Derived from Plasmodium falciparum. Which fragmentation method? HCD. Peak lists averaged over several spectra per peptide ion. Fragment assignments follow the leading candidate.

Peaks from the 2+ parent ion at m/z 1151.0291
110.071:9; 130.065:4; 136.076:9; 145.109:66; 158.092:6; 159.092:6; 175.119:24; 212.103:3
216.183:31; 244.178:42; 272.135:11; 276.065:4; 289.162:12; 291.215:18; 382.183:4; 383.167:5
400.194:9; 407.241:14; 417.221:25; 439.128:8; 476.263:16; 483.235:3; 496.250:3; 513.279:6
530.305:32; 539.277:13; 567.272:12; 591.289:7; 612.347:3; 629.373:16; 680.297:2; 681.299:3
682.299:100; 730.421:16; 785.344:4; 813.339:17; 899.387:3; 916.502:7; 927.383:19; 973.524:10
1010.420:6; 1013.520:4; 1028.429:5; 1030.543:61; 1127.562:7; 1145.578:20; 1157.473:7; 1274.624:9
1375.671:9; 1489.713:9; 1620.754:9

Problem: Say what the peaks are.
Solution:
* 136.076 = immonium Y
* 145.109 = tag ion
* 158.092 = y1-NH3
* 159.092 = immonium W
* 175.119 = y1
* 216.183 = a1
* 244.178 = b1
* 272.135 = y2-NH3
* 276.065 = internal C[+57.0215]D
* 289.162 = y2
* 400.194 = y3-NH3
* 407.241 = b2
* 417.221 = y3
* 439.128 = internal YC[+57.0215]D
* 513.279 = y4-NH3
* 530.305 = y4
* 539.277 = a3
* 567.272 = b3
* 612.347 = y5-NH3
* 629.373 = y5
* 682.299 = b4
* 730.421 = y6
* 785.344 = a5
* 813.339 = b5
* 899.387 = a6
* 916.502 = y7
* 927.383 = b6
* 973.524 = y8
* 1010.420 = b7-H2O
* 1013.520 = y9-NH3
* 1028.429 = b7
* 1030.543 = y9
* 1127.562 = y10-NH3
* 1157.473 = b8

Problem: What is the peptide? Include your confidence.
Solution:
  [+144.1021]-VYC[+57.0215]DMNTENGGWTVIQNR (99%)

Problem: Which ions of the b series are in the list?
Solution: b1, b2, b3, b4, b5, b6, b7 and b8.